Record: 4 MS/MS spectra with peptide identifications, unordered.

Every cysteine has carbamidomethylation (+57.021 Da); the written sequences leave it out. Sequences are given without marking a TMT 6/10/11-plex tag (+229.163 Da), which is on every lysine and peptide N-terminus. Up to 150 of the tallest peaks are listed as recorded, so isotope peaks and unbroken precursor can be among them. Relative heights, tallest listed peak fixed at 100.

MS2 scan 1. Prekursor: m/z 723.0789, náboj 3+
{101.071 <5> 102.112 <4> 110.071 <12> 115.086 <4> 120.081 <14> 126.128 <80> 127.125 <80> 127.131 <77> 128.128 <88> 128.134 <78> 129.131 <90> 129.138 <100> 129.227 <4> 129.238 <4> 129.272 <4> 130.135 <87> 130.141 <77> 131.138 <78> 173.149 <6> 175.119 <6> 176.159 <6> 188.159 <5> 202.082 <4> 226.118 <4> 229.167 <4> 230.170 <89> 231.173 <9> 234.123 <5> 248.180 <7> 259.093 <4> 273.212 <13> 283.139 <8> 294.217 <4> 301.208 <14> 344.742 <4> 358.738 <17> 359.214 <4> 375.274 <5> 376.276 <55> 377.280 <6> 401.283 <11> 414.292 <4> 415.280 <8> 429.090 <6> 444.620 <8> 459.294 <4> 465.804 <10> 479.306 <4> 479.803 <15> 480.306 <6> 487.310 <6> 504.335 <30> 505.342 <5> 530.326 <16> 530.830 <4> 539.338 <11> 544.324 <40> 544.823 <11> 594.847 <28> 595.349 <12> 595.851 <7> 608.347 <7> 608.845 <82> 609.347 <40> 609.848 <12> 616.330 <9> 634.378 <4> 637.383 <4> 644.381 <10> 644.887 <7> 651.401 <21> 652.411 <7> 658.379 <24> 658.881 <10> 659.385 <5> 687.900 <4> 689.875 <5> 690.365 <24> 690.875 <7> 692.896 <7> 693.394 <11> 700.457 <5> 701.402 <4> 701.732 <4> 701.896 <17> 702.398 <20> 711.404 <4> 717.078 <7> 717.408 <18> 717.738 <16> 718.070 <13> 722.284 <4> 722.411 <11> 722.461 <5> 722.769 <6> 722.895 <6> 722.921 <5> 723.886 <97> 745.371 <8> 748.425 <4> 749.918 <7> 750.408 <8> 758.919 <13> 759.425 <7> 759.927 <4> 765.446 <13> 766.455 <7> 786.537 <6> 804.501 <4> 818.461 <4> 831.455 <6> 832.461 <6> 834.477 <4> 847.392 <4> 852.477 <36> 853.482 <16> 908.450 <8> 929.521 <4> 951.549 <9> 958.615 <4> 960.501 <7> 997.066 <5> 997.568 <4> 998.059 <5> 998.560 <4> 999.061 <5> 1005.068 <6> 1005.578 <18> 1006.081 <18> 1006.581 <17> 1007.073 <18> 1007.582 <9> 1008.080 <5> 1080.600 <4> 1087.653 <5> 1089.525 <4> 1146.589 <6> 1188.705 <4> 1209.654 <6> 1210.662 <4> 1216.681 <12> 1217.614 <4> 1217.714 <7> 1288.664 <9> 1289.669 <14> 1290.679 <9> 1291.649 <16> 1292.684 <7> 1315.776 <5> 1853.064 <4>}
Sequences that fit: {"KELEEEVSNFQK": "99%"}
Ions assigned:
- imm. Q, 101.071
- imm. F, 120.081
- reporter ion, 126.128
- reporter ion, 127.125
- reporter ion, 127.131
- reporter ion, 128.128
- reporter ion, 128.134
- reporter ion, 129.131
- reporter ion, 129.138
- reporter ion, 130.135
- reporter ion, 130.141
- reporter ion, 131.138
- int(SN), 202.082
- cleaved tag, 230.170
- cleaved tag M+1, 231.173
- int(EE), 259.093
- b1++, 294.217
- b2++, 358.738
- y1, 376.276
- y1 M+1, 377.280
- b3++, 415.280
- b4++, 479.803
- b4++ M+1, 480.306
- y2-NH3, 487.310
- y2, 504.335
- y2 M+1, 505.342
- b5++, 544.324
- b5++ M+1, 544.823
- b6++, 608.845
- b6++ M+1, 609.347
- b6++ M+2, 609.848
- y3-NH3, 634.378
- y3, 651.401
- y3 M+1, 652.411
- b7++, 658.379
- b7++ M+1, 658.881
- b7++ M+2, 659.385
- b8-H2O++, 692.896
- b8-H2O++ M+1, 693.394
- b8++, 701.896
- b8++ M+1, 702.398
- precursor-H2O+++, 717.078
- precursor-NH3+++, 717.408
- precursor-NH3+++ M+1, 717.738
- precursor-NH3+++ M+2, 718.070
- y4-NH3, 748.425
- b9-H2O++, 749.918
- b9-NH3++, 750.408
- b9++, 758.919
- b9++ M+1, 759.425
- b9++ M+2, 759.927
- y4, 765.446
- y4 M+1, 766.455
- b10++, 832.461
- y5-H2O, 834.477
- y5, 852.477
- y5 M+1, 853.482
- y6, 951.549
- y7, 1080.600
- b5, 1087.653
- b6, 1216.681

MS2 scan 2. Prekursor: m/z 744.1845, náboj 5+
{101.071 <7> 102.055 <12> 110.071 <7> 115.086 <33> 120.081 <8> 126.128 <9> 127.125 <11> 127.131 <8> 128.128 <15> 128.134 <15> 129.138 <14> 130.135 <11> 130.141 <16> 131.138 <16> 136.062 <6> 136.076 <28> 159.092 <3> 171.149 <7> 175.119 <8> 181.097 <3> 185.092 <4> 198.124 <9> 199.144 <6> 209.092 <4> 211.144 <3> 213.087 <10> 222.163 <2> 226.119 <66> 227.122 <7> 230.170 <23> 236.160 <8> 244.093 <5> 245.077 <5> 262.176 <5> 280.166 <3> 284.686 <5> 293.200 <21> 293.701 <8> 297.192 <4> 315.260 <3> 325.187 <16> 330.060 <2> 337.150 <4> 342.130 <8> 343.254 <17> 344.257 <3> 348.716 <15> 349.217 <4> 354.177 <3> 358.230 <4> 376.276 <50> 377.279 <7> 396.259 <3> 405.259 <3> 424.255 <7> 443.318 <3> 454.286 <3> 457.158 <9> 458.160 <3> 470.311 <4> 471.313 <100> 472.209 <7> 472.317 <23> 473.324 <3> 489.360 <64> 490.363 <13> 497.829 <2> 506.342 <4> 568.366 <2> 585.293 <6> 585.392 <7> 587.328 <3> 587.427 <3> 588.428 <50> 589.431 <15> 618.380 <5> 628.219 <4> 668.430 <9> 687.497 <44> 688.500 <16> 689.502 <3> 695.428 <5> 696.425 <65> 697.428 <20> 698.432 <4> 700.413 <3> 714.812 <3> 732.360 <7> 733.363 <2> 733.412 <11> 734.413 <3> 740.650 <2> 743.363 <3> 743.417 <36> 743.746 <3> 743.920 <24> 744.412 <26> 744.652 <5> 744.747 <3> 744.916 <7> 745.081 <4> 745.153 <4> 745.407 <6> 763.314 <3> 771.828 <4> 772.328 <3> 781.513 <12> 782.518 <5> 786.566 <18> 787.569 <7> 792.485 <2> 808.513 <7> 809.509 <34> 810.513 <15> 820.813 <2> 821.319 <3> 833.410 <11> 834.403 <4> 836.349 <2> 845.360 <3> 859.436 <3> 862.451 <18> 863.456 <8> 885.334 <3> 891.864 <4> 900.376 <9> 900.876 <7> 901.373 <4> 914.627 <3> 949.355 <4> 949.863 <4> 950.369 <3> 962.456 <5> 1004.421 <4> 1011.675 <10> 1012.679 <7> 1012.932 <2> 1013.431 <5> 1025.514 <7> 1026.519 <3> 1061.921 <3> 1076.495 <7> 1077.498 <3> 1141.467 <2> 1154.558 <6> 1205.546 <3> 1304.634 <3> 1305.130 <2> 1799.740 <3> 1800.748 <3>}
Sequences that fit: {"IQPQLPDEDGNES(ph)DKEDEQPQVVVLK": "90%"}
Ions assigned:
- imm. Q, 101.071
- imm. E, 102.055
- reporter ion, 126.128
- reporter ion, 127.125
- reporter ion, 127.131
- reporter ion, 128.128
- reporter ion, 128.134
- reporter ion, 129.138
- reporter ion, 130.135
- reporter ion, 130.141
- reporter ion, 131.138
- int(VV-CO), 171.149
- int(PD-CO), 185.092
- int(QP-CO), 198.124
- int(VV), 199.144
- int(LP), 211.144
- int(PD), 213.087
- int(QP), 226.119
- int(QP) M+1, 227.122
- cleaved tag, 230.170
- int(NE), 244.093
- int(DE), 245.077
- a1, 315.260
- int(PQV), 325.187
- int(PDE), 342.130
- b1, 343.254
- b1 M+1, 344.257
- int(QPQ), 354.177
- y1, 376.276
- y1 M+1, 377.279
- int(PQVV), 424.255
- a2, 443.318
- b2-NH3, 454.286
- int(PDED), 457.158
- int(PDED) M+1, 458.160
- b2, 471.313
- b2 M+1, 472.317
- b2 M+2, 473.324
- y2, 489.360
- y2 M+1, 490.363
- y7-NH3++, 497.829
- y7++, 506.342
- b3, 568.366
- y3, 588.428
- y3 M+1, 589.431
- int(PDEDGN), 628.219
- a4, 668.430
- y4, 687.497
- y4 M+1, 688.500
- y4 M+2, 689.502
- b4, 696.425
- b4 M+1, 697.428
- b4 M+2, 698.432
- a5, 781.513
- a5 M+1, 782.518
- y5, 786.566
- y5 M+1, 787.569
- b5-NH3, 792.485
- b5, 809.509
- b5 M+1, 810.513
- y6, 914.627
- y7, 1011.675
- y7 M+1, 1012.679
- b19-H3PO4++, 1304.634
- b19-H3PO4++ M+1, 1305.130

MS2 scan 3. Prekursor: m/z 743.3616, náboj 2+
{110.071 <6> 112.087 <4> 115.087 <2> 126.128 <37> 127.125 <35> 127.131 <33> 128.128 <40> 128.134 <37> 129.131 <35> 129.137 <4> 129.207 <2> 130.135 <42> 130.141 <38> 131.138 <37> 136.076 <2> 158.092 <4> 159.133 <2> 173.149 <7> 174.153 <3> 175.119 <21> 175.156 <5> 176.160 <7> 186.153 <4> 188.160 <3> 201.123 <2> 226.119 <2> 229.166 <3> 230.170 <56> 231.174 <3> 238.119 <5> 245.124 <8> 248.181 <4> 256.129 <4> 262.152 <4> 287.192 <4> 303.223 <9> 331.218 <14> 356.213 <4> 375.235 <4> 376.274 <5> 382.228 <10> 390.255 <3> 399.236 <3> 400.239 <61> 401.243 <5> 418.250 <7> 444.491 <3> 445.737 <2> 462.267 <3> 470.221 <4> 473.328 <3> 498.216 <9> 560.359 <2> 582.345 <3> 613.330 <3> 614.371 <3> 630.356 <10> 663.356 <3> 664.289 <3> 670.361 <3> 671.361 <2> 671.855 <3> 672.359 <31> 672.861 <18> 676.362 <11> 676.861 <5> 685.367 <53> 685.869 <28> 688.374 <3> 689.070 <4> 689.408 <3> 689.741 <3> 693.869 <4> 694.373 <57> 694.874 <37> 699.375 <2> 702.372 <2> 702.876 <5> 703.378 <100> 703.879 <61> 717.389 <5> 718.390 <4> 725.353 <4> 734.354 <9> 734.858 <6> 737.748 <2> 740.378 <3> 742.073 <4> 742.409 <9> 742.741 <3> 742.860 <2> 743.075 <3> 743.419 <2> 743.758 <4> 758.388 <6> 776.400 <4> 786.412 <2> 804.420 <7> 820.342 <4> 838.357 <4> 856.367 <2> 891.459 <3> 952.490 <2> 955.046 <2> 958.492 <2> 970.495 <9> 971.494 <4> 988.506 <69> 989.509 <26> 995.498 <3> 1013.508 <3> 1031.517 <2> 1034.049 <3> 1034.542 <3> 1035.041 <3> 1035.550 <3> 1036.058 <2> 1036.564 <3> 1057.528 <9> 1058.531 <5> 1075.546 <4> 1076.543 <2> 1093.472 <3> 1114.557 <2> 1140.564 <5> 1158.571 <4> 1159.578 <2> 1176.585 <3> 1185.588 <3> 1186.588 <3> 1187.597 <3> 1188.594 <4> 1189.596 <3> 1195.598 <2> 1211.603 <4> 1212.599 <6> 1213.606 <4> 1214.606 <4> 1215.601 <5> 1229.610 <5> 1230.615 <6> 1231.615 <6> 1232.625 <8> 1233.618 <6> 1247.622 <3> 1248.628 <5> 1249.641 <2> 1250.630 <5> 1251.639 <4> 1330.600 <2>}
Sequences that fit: {"TS(ph)PSSSPASLSR": "99%"}
Ions assigned:
- imm. R-NH3, 112.087
- reporter ion, 126.128
- reporter ion, 127.125
- reporter ion, 127.131
- reporter ion, 128.128
- reporter ion, 128.134
- reporter ion, 129.131
- reporter ion, 129.137
- reporter ion, 130.135
- reporter ion, 130.141
- reporter ion, 131.138
- y1-NH3, 158.092
- y1, 175.119
- int(SL), 201.123
- cleaved tag, 230.170
- cleaved tag M+1, 231.174
- int(SPA-H2O), 238.119
- y2-NH3, 245.124
- int(SPA), 256.129
- y2, 262.152
- a1, 303.223
- b1, 331.218
- y3, 375.235
- b2-H3PO4, 400.239
- b2-H3PO4 M+1, 401.243
- y4, 462.267
- a2, 470.221
- b2, 498.216
- y6-NH3, 613.330
- y6, 630.356
- b4-H2O, 664.289
- precursor-H3PO4++, 694.373
- precursor-H3PO4++ M+1, 694.874
- y7-H2O, 699.375
- y7, 717.389
- y7 M+1, 718.390
- precursor-H2O++, 734.354
- precursor-H2O++ M+1, 734.858
- b6-H3PO4, 758.388
- y8-H2O, 786.412
- y8, 804.420
- b6-H2O, 838.357
- b6, 856.367
- y9, 891.459
- y10-H2O, 970.495
- y10-H2O M+1, 971.494
- y10, 988.506
- y10 M+1, 989.509
- b9-H3PO4, 1013.508
- y11-H3PO4, 1057.528
- y11-H3PO4 M+1, 1058.531
- b9-H2O, 1093.472

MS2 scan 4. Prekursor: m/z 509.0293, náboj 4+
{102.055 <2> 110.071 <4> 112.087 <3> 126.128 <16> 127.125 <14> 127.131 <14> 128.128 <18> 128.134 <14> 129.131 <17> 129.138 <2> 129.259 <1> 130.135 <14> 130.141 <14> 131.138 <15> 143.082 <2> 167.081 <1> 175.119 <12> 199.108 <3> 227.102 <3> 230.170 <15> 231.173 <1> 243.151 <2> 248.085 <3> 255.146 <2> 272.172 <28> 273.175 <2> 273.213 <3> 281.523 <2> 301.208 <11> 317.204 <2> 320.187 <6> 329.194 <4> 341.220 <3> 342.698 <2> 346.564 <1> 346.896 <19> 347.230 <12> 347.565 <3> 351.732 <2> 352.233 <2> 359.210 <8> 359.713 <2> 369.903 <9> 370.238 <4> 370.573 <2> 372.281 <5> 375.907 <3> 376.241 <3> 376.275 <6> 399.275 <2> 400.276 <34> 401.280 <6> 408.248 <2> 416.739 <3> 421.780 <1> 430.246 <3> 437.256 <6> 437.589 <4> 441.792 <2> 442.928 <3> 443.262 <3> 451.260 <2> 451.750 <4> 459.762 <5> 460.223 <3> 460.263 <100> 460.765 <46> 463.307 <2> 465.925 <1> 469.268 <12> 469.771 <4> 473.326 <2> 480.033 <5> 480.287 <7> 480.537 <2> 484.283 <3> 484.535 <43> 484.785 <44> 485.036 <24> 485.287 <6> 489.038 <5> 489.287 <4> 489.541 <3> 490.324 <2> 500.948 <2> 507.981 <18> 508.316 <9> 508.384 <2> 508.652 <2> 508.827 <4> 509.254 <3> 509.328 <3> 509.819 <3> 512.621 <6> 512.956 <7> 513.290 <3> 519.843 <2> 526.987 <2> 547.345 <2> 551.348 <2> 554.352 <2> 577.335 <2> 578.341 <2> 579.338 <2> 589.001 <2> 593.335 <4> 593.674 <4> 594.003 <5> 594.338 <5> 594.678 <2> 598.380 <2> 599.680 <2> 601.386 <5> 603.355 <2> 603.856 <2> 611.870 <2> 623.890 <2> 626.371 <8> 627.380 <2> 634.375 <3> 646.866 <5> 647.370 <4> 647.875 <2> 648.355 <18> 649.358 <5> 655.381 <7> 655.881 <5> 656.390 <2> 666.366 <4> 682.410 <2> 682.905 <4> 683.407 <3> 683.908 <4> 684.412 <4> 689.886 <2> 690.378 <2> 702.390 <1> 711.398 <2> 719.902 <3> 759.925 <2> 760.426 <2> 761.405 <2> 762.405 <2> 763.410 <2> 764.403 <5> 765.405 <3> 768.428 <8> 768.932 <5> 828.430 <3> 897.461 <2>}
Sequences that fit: {"AVPESDS(ph)PVKRPGR": "98%"}
Ions assigned:
- imm. E, 102.055
- imm. R-NH3, 112.087
- reporter ion, 126.128
- reporter ion, 127.125
- reporter ion, 127.131
- reporter ion, 128.128
- reporter ion, 128.134
- reporter ion, 129.131
- reporter ion, 129.138
- reporter ion, 130.135
- reporter ion, 130.141
- reporter ion, 131.138
- y1, 175.119
- cleaved tag, 230.170
- cleaved tag M+1, 231.173
- y4++, 243.151
- a1, 273.213
- y5+++, 281.523
- b1, 301.208
- y3, 329.194
- y7+++, 346.896
- y7+++ M+1, 347.230
- y7+++ M+2, 347.565
- a2, 372.281
- b2, 400.276
- b2 M+1, 401.280
- y5++, 421.780
- precursor-H3PO4++++, 484.535
- precursor-H3PO4++++ M+1, 484.785
- precursor-H3PO4++++ M+2, 485.036
- precursor-H3PO4++++ M+3, 485.287
- y7++, 519.843
- y8-H3PO4++, 554.352
- a4, 598.380
- y9-H3PO4++, 611.870
- b4, 626.371
- b4 M+1, 627.380
- y10-H3PO4++, 655.381
- y10-H3PO4++ M+1, 655.881
- y11-H3PO4++, 719.902
- y12-H3PO4++, 768.428
- y12-H3PO4++ M+1, 768.932
- b6, 828.430

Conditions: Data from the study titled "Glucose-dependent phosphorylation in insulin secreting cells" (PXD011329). The sample originates from Rattus norvegicus. The study asks how glucose stimulation changes protein phosphorylation and kinase activity over time in insulin-secreting rat beta-cells. INS-1E cells were exposed to high glucose (16.7 mM) or kept at low glucose (2.5 mM) for 5, 30 and 60 min. Samples were TMT10plex-multiplexed, so each run holds several conditions, and both phospho-enriched and non-enriched fractions were analysed. Proteolysis was carried out with trypsin. Acquisition instrument: LTQ Orbitrap Elite.